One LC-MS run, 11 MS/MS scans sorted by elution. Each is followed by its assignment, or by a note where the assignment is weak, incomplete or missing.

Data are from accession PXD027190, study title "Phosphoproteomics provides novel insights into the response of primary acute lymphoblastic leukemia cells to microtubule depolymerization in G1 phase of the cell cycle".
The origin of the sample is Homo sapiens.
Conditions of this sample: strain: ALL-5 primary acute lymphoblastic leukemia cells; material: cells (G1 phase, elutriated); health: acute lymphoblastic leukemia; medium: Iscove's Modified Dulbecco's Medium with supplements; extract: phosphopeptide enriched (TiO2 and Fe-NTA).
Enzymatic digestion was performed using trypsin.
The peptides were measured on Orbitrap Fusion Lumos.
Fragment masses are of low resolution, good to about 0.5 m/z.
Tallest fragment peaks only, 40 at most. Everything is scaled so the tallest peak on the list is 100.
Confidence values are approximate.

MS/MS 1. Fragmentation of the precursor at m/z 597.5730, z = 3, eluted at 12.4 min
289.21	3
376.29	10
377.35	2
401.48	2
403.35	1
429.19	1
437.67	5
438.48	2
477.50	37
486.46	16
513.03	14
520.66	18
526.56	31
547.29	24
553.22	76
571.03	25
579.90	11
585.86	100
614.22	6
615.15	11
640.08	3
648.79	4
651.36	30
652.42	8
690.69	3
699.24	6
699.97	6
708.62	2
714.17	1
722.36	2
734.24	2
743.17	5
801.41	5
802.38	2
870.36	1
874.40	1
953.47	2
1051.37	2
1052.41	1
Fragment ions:
289.21: y2 +NR
376.29: y3 +S
477.50: y4 +T
651.36: y6 +SS
801.41: b5
571.03: b8²⁺ +S[Phospho]TA
614.22: b9²⁺ +S
547.29: y5-NH3
1051.37: b7-H2O
486.46: b7-H3PO4²⁺
526.56: b7-H2O²⁺
648.79: b10-H2O²⁺
699.24: b11-H2O²⁺
377.35: y3+i
652.42: y6+i
802.38: b5+i
1052.41: b7-H2O+i
Peptide: [TMT6plex]-TDS[Phospho]TSS[Phospho]TASSTSNR
Est. probability: 30%
Competing matches: [TMT6plex]-T[Phospho]DSTSS[Phospho]TASSTSNR (prob. 15%); [TMT6plex]-TDS[Phospho]TS[Phospho]STASSTSNR (prob. 15%); [TMT6plex]-TDS[Phospho]TSST[Phospho]ASSTSNR (prob. 5%)

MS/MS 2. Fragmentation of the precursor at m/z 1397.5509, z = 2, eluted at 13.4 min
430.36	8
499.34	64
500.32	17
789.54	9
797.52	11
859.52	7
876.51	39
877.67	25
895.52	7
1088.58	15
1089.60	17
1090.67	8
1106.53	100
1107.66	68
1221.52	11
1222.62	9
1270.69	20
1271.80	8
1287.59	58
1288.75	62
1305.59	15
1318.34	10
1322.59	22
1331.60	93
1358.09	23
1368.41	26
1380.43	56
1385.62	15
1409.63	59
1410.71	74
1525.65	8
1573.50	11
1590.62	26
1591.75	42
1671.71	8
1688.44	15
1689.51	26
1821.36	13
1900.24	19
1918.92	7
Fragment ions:
789.54: y6
876.51: y7 +S
1106.53: y9 +TE
1221.52: y10 +D
1322.59: y11 +T
1409.63: y12 +S
430.36: b2 +[TMT6plex]-EA
895.52: b6
1270.69: b9 +SC[Carbamidomethyl]Q
1385.62: b10 +D
1918.92: b15
859.52: y7-NH3
1088.58: y9-H2O
1305.59: y11-NH3
499.34: b3-H3PO4
797.52: b6-H3PO4
1287.59: b10-H3PO4
1368.41: b10-NH3
1590.62: b13-H3PO4
1671.71: b13-NH3
500.32: b3-H3PO4+i
877.67: y7+i
1107.66: y9+i
1222.62: y10+i
1271.80: b9+i
Peptide: [TMT6plex]-EAS[Phospho]PSNSC[Carbamidomethyl]QDSTDTESNNEEQR
Est. probability: 75%
Competing matches: [TMT6plex]-EASPSNS[Phospho]C[Carbamidomethyl]QDSTDTESNNEEQR (prob. 5%); [TMT6plex]-EASPS[Phospho]NSC[Carbamidomethyl]QDSTDTESNNEEQR (prob. 5%)
From protein: DNA-binding protein Ikaros (IKZF1, Q13422)

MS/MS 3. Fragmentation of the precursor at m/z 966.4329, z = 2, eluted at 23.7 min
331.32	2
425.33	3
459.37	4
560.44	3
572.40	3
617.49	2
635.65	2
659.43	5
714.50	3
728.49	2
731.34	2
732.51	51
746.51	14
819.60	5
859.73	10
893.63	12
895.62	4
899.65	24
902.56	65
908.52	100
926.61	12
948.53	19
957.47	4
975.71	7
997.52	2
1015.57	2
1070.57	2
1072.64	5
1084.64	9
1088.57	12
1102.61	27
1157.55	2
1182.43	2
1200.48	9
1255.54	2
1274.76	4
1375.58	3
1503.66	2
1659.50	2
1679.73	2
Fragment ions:
425.33: y3 +SYR
572.40: y4 +F
659.43: y5 +S
746.51: y6 +S
859.73: y7 +I
1200.48: y10 +SS[Phospho]S
331.32: b1 +[TMT6plex]-T
459.37: b2 +Q
560.44: b3 +T
617.49: b4 +G
732.51: b5 +D
819.60: b6 +S
728.49: y6-H2O
1015.57: y9-H3PO4
1102.61: y10-H3PO4
1274.76: y12-H3PO4
1375.58: y13-H3PO4
1503.66: y14-H3PO4
714.50: b5-H2O
975.71: b8-H3PO4
1088.57: b9-H3PO4
1255.54: b10-H2O
957.47: prec-H2O²⁺
Peptide: [TMT6plex]-TQTGDSS[Phospho]SISSFSYR
Est. probability: 55%
Competing matches: [TMT6plex]-TQTGDSSS[Phospho]ISSFSYR (prob. 40%)
From protein: GRIP1-associated protein 1 (GRIPAP1, Q4V328)

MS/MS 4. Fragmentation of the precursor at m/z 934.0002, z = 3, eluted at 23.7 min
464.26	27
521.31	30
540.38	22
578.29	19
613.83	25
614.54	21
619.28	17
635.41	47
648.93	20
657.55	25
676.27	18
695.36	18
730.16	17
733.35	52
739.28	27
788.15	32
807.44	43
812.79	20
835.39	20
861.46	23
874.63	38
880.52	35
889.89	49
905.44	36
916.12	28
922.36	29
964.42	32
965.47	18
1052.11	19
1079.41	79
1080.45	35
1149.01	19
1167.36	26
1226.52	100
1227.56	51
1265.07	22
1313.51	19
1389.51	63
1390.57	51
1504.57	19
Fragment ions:
619.28: y5
676.27: y6 +G
733.35: y7 +G
905.44: y9 +GD
1167.36: y11 +DM[Oxidation]
648.93: y12²⁺ +E
788.15: y14²⁺ +YD
861.46: y15²⁺ +F
835.39: b6
964.42: b7 +E
1079.41: b8 +D
540.38: b8²⁺
1226.52: b9 +F
613.83: b9²⁺
1389.51: b10 +Y
695.36: b10²⁺
1504.57: b11 +D
874.63: b13²⁺ +ED
464.26: y4-H3PO4
521.31: y5-H3PO4
578.29: y6-H3PO4
635.41: y7-H3PO4
807.44: y9-H3PO4
657.55: y13-H3PO4²⁺
812.79: y15-H3PO4²⁺
1313.51: b22²⁺ or y13-H3PO4
965.47: b7+i
1080.45: b8+i
1227.56: b9+i
1390.57: b10+i
Peptide: [TMT6plex]-GGM[Oxidation]NDDEDFYDEDM[Oxidation]GDGGGGS[Phospho]YR
Est. probability: 95%
Formula: C106[13C]4H156N28[15N]O51PS2; Intensity explained: 79%; From protein: Zinc finger CCCH domain-containing protein 4 (ZC3H4, Q9UPT8); Order not fixed by the main ion series: G1-D6, G15-D16, G19-R23

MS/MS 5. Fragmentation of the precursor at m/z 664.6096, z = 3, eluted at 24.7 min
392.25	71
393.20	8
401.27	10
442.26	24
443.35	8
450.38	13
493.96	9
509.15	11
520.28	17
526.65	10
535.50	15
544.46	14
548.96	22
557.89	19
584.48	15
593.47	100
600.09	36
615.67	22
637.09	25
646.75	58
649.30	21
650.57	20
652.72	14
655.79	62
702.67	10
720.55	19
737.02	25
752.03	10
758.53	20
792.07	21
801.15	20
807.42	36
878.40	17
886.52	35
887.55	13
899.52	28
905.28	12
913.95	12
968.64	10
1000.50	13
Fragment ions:
392.25: y3 +PEM[Oxidation]
520.28: y4 +Q
649.30: y5 +E
807.42: y7 +SA
878.40: y8 +A
899.52: b5
557.89: b7²⁺ +SQ
593.47: b8²⁺ +A
637.09: b9²⁺ +S
737.02: b11²⁺ +AE
801.15: b12²⁺ +Q
913.95: b14²⁺ +PE
548.96: b7-H2O²⁺
544.46: b8-H3PO4²⁺
584.48: b8-H2O²⁺
752.03: b12-H3PO4²⁺
792.07: b12-H2O²⁺
393.20: y3+i
Peptide: [TMT6plex]-FES[Phospho]PESQASAEQPEM[Oxidation]
Est. probability: 98%
Formula: C77[13C]4H124N18[15N]O35PS; Intensity explained: 52%; From protein: Vacuolar protein sorting-associated protein 26A (VPS26A, O75436); Order not fixed by the main ion series: F1-E5, S6-Q7, P13-E14

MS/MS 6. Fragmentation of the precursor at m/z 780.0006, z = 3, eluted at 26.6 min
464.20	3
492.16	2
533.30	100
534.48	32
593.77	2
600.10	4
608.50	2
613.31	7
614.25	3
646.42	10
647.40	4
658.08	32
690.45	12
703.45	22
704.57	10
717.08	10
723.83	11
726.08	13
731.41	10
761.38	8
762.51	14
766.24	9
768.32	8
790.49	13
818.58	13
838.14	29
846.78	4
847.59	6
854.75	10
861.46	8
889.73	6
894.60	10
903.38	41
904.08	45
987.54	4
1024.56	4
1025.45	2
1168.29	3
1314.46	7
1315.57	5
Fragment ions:
533.30: y5
646.42: y6 +I
703.45: y7 +G
790.49: y8 +S
861.46: y9 +A
1024.56: y10 +Y
593.77: b8²⁺
1314.46: b10 +GA
658.08: b10²⁺
818.58: b13²⁺ +YAS
846.78: b14²⁺ +G
903.38: b15²⁺ +I
987.54: b7-H3PO4
690.45: b11-H3PO4²⁺
726.08: b12-H3PO4²⁺
838.14: b14-H2O²⁺
854.75: b15-H3PO4²⁺
894.60: b15-H2O²⁺
534.48: y5+i
647.40: y6+i
704.57: y7+i
1025.45: y10+i
1315.57: b10+i
Peptide: [TMT6plex]-SSSM[Oxidation]S[Phospho]S[Phospho]LTGAYASGIPSSSR
Est. probability: 10%
Competing matches: [TMT6plex]-SS[Phospho]SM[Oxidation]SS[Phospho]LTGAYASGIPSSSR (prob. 10%); [TMT6plex]-SSS[Phospho]M[Oxidation]SS[Phospho]LTGAYASGIPSSSR (prob. 10%); [TMT6plex]-S[Phospho]SSM[Oxidation]SS[Phospho]LTGAYASGIPSSSR (prob. 10%)

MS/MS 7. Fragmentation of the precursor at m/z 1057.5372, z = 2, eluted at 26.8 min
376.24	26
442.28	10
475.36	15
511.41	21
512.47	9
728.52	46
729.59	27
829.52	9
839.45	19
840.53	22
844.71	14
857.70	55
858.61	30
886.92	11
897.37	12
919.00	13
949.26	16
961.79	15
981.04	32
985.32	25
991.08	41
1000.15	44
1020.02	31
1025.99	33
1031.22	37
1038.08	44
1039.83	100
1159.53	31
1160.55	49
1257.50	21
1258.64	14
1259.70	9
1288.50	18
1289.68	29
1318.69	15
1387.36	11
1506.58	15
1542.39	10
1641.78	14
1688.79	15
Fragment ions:
376.24: y1 +K[TMT6plex]
475.36: y2 +V
728.52: y5 +PGV
857.70: y6 +E
442.28: b2 +[TMT6plex]-VL
1257.50: b9
839.45: y6-H2O
840.53: y6-NH3
844.71: y14-H3PO4²⁺
511.41: b3-H3PO4
1159.53: b9-H3PO4
1288.50: b10-H3PO4
512.47: b3-H3PO4+i
729.59: y5+i
858.61: y6+i
1258.64: b9+i
Peptide: [TMT6plex]-VLS[Phospho]STSEEDEPGVVK[TMT6plex]
Est. probability: 50%
Competing matches: [TMT6plex]-VLSS[Phospho]TSEEDEPGVVK[TMT6plex] (prob. 25%); [TMT6plex]-VLSSTS[Phospho]EEDEPGVVK[TMT6plex] (prob. 15%); [TMT6plex]-VLSST[Phospho]SEEDEPGVVK[TMT6plex] (prob. 5%)
From protein: Nuclear receptor coactivator 7 (NCOA7, Q8NI08)

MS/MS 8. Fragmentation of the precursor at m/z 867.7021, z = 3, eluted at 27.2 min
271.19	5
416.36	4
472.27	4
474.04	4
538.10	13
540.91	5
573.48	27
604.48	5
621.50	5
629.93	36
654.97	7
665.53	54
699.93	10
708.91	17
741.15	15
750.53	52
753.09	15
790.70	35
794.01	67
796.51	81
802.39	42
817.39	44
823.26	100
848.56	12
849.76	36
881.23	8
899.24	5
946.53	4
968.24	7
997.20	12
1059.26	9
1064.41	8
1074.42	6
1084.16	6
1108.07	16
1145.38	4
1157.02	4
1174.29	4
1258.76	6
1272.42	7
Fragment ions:
474.04: y4
1084.16: y10
1272.42: y12 +ST
416.36: b2 +[TMT6plex]-SV
604.48: b4 +ST
946.53: b8
1074.42: b10 +GA
538.10: b10²⁺
573.48: b11²⁺ +A
1258.76: b12 +I
629.93: b12²⁺
665.53: b13²⁺ +A
708.91: b14²⁺ +S
1064.41: b21²⁺
1108.07: b22²⁺ +S
899.24: y9-H2O
1174.29: y12-H3PO4
699.93: b14-H2O²⁺
750.53: b15-H2O²⁺
794.01: b16-H3PO4²⁺
1059.26: b22-H3PO4²⁺
Peptide: [TMT6plex]-SVSTSSPAGAAIASTS[Phospho]GASNNSS[Phospho]SN
Est. probability: 15%
Competing matches: [TMT6plex]-SVSTSSPAGAAIASTS[Phospho]GASNNSSS[Phospho]N (prob. 15%); [TMT6plex]-SVSTSSPAGAAIASTSGAS[Phospho]NNSS[Phospho]SN (prob. 15%); [TMT6plex]-SVSTSSPAGAAIASTSGAS[Phospho]NNSSS[Phospho]N (prob. 15%)

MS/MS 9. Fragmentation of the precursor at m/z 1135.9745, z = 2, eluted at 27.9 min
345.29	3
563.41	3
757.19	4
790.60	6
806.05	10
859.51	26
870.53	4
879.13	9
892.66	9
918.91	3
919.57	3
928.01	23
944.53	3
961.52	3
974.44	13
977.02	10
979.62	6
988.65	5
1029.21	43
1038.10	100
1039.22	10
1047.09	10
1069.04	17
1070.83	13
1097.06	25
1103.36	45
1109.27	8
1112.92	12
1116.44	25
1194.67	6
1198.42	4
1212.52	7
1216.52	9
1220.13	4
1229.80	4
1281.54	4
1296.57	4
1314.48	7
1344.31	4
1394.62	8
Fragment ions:
892.66: y8
979.62: y9 +S
1314.48: y12 +PS[Phospho]A
345.29: b1 +[TMT6plex]-D
790.60: b5
919.57: b14²⁺
977.02: b15²⁺ +D
961.52: y9-H2O
1216.52: y12-H3PO4
1296.57: y12-H2O
859.51: b6-H3PO4
1194.67: b9-H3PO4
1281.54: b10-H3PO4
1394.62: b11-H3PO4
870.53: b14-H3PO4²⁺
928.01: b15-H3PO4²⁺
806.05: b13-H3PO4²⁺ or y15-H3PO4²⁺
Peptide: [TMT6plex]-DFAARS[Phospho]PS[Phospho]ASITDEDSNV
Est. probability: 50%
Competing matches: [TMT6plex]-DFAARS[Phospho]PSAS[Phospho]ITDEDSNV (prob. 45%)
From protein: Liprin-beta-1 (PPFIBP1, Q86W92)

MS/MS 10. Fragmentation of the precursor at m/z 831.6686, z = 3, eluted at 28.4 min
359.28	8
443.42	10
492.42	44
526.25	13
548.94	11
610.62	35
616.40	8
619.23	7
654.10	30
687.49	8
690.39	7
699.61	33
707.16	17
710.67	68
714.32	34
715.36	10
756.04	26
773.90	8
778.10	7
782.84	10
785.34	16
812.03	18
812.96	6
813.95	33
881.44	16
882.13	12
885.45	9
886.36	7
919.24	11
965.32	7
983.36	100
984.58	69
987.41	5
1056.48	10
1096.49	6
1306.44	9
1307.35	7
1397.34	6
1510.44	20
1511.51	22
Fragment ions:
359.28: y3 +PSR
526.25: y4 +S[Phospho]
714.32: y6 +GM
983.36: y9 +PTA
492.42: y9²⁺
1096.49: y10 +I
548.94: y10²⁺
710.67: y12²⁺ +YC[Carbamidomethyl]
987.41: b7
619.23: b9²⁺ +SY
1397.34: b10 +C[Carbamidomethyl]
699.61: b10²⁺
756.04: b11²⁺ +I
919.24: b15²⁺
616.40: y6-H3PO4
885.45: y9-H3PO4
965.32: y9-H2O
443.42: y9-H3PO4²⁺
1056.48: b8-H2O
690.39: b10-H2O²⁺
707.16: b11-H3PO4²⁺
881.44: b14-H2O²⁺
687.49: y7-H3PO4 or b5-H3PO4
785.34: y7 or b5
715.36: y6+i
Peptide: [TMT6plex]-TAS[Phospho]DTDSSYC[Carbamidomethyl]IPTAGMS[Phospho]PSR
Est. probability: 30%
Competing matches: [TMT6plex]-T[Phospho]ASDTDSSYC[Carbamidomethyl]IPTAGMS[Phospho]PSR (prob. 25%); [TMT6plex]-TASDT[Phospho]DSSYC[Carbamidomethyl]IPTAGMS[Phospho]PSR (prob. 5%); [TMT6plex]-TASDTDS[Phospho]SYC[Carbamidomethyl]IPTAGMS[Phospho]PSR (prob. 5%)

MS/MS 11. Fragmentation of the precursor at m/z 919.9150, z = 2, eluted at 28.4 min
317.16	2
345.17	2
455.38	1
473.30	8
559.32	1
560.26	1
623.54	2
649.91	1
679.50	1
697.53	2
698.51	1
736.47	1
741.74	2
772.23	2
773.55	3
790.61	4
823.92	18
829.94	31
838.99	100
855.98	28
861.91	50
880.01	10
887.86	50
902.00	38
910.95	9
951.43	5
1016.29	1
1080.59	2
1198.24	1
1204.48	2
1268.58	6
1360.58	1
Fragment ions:
345.17: y3 +GLR
951.43: y8
1080.59: y9 +E
1268.58: y11 +ST
317.16: b1 +[TMT6plex]-S
473.30: b3-H3PO4
560.26: b4-H3PO4
910.95: prec-H2O²⁺
Peptide: [TMT6plex]-SSS[Phospho]STEQSLMM[Oxidation]GLR
Est. probability: 40%
Competing matches: [TMT6plex]-SSS[Phospho]STEQSLM[Oxidation]MGLR (prob. 35%); [TMT6plex]-SS[Phospho]SSTEQSLMM[Oxidation]GLR (prob. 15%)
From protein: Zinc finger protein 687 (ZNF687, Q8N1G0)